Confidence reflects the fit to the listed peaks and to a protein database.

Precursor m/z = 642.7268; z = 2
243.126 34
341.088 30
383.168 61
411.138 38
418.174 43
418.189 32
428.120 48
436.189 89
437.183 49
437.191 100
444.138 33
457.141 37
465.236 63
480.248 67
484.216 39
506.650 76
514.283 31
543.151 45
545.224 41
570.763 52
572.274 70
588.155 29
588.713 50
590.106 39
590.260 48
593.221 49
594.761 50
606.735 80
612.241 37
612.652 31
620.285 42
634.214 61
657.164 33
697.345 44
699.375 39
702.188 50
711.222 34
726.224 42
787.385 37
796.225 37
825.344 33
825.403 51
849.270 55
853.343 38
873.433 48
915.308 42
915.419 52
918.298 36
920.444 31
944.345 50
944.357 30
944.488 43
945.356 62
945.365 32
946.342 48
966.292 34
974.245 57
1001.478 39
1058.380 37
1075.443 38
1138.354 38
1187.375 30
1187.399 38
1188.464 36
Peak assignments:
- y3 +C(cam)EK, 436.189
- y7, 944.357
- y8 +Y(ph), 1187.399
- b2 +PY(ph), 341.088
- b3 +S, 428.120
- b4 +C(cam), 588.155
- b5 +N, 702.188
- b6 +F, 849.270
- b8 +C(cam)E, 1138.354
- y3-H2O, 418.174
- precursor-NH3(2+), 634.214
- y7 M+1, 945.365
What it could be:
- PY(ph)SC(cam)NFC(cam)EK - 95%
Modifications: phosphorylation on Y2, carbamidomethylation on C4 and carbamidomethylation on C7 | Elemental formula: C51H74N13O20PS2 | Monoisotopic mass: 1283.4352 Da | Precursor mass error: +3.0 ppm | Matched intensity: 19% | Backbone bonds with an ion: 7 of 8 | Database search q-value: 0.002 | Protein match: Zinc finger protein 384 (ZNF384, Q8TF68) | Residues: 283-291 | Species: Homo sapiens | Precursor neutral mass: 1283.439 Da

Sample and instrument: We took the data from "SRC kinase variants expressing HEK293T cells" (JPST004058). The sample derives from Homo sapiens. Experimental condition: strain: HEK293T; material: cell lysate; extract: TiO2 phosphopeptide enrichment. The digestion used trypsin.